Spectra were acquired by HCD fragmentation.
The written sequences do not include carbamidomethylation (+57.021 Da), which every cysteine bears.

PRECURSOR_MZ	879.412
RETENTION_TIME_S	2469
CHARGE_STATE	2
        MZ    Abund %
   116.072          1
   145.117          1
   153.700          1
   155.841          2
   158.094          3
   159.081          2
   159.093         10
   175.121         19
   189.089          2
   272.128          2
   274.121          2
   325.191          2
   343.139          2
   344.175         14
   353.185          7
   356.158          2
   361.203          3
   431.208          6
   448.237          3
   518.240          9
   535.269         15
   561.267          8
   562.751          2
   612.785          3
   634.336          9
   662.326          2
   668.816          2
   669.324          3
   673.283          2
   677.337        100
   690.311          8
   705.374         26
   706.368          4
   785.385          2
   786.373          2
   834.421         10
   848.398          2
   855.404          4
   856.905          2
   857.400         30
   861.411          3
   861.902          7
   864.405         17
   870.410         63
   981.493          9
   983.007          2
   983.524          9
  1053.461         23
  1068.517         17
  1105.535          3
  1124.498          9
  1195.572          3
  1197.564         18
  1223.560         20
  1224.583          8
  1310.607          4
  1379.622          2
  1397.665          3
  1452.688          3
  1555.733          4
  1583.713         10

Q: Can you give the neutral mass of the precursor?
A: Using (m/z − 1.00728) × 2, the mass is 1756.809 Da.

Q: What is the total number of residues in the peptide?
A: Its length is 15 residues.

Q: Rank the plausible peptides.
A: STTDRESFEAVSSWR
Match confidence: confident

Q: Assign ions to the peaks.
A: y(1)-NH3 at 158.094; imm. W at 159.093; y(1) at 175.121; b(2) at 189.089; b(3)-H2O at 272.128; int. SW at 274.121; y(2)-NH3 at 344.175; y(2) at 361.203; y(3)-NH3 at 431.208; y(3) at 448.237; y(4)-NH3 at 518.240; y(4) at 535.269; b(5) at 561.267; b(10)²⁺ at 562.751; y(5) at 634.336; y(11)-NH3²⁺ at 668.816; y(11)-NH3²⁺ isotope at 669.324; b(6)-NH3 at 673.283; y(11)²⁺ at 677.337; b(6) at 690.311; y(6) at 705.374; y(13)²⁺ at 785.385; y(7) at 834.421; precursor-H2O²⁺ at 870.410; y(8) at 981.493; b(9) at 1053.461; y(9) at 1068.517; b(10) at 1124.498; a(11) at 1195.572; y(10) at 1197.564; b(11) at 1223.560; b(12) at 1310.607; b(13)-H2O at 1379.622; b(14) at 1583.713

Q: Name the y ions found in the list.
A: y1, y2, y3, y4, y5, y6, y7, y8, y9, y10, y11 and y13.